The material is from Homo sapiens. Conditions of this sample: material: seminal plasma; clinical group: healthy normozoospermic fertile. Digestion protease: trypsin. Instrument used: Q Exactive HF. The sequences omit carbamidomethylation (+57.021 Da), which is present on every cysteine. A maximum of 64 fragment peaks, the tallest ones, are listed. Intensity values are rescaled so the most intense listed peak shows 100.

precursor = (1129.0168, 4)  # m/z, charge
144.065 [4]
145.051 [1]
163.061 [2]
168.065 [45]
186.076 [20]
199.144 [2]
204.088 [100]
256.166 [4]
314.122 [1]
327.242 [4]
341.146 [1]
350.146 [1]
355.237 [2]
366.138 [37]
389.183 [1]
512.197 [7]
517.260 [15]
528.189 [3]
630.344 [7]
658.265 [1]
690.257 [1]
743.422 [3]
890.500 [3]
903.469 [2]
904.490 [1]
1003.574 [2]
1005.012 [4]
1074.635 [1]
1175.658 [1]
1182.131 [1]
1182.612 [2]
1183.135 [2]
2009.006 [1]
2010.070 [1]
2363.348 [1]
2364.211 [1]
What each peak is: no assignments
Candidate: unknown
Precursor neutral mass: 4512.038 Da